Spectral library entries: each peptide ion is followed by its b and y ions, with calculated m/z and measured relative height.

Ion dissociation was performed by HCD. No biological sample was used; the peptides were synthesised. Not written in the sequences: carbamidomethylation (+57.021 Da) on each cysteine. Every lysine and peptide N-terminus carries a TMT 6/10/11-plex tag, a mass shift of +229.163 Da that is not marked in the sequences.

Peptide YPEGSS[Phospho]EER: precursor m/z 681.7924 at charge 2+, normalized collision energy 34
175.1190;41 = y1
304.1616;57 = y2
393.2336;100 = b1
433.2041;11 = y3
619.3289;24 = b3
676.3503;18 = b4
744.2560;3 = y6
970.3513;6 = y8

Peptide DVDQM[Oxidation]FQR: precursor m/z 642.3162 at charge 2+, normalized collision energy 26
175.1190;20 = y1
303.1775;3 = y2
345.1971;15 = b1
444.2656;6 = b2
450.2459;2 = y3
559.2925;100 = b3
687.3511;9 = b4
725.3399;61 = y5
834.3865;11 = b5
840.3669;4 = y6
939.4353;10 = y7
981.4549;6 = b6
1109.5134;8 = b7

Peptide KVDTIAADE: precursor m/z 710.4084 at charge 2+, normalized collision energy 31
148.0604;6 = y1
263.0874;14 = y2
334.1245;3 = y3
405.1616;3 = y4
451.7892;27 = b4 2+
508.3312;53 = b5 2+
518.2457;1 = y5
543.8498;82 = b6 2+
579.3683;58 = b7 2+
587.4281;3 = b1
619.2933;1 = y6
636.8818;100 = b8 2+
686.4965;2 = b2
801.5234;7 = b3
902.5712;6 = b4
1015.6552;6 = b5
1086.6923;5 = b6
1157.7294;3 = b7

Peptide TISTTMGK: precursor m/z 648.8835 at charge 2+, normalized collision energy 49
331.2179;100 = b1
376.2757;18 = y1
433.2972;33 = y2
444.3019;26 = b2
531.3340;21 = b3
564.3377;15 = y3
632.3817;11 = b4
665.3854;10 = y4
733.4293;8 = b5
766.4330;5 = y5
853.4651;7 = y6
864.4698;1 = b6
966.5491;2 = y7

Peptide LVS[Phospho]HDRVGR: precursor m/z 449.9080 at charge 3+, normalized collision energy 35
175.1190;28 = y1
232.1404;9 = y2
244.1586;100 = y4 2+
301.6721;17 = y5 2+
331.2088;28 = y3
343.2543;25 = b1
370.2015;37 = y6 2+
442.3227;17 = b2
487.3099;11 = y4

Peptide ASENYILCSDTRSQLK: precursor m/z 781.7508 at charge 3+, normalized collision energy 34
301.2073;10 = b1
376.2757;15 = y1
388.2393;3 = b2
430.7794;2 = y5 2+
481.3032;100 = y6 2+
489.3598;6 = y2
517.2819;7 = b3
582.3327;2 = y8 2+
617.4184;3 = y3
631.3249;14 = b4
662.3480;4 = y9 2+
704.4504;13 = y4
718.8901;5 = y10 2+
775.4321;5 = y11 2+
794.3882;22 = b5
820.4010;2 = b12 2+
856.9637;5 = y12 2+
907.4723;14 = b6
913.9852;7 = y13 2+
961.5992;3 = y6
978.5065;2 = y14 2+
1020.5563;5 = b7
1022.0225;8 = y15 2+
1180.5870;2 = b8
1382.6460;6 = b10
1436.7728;2 = y10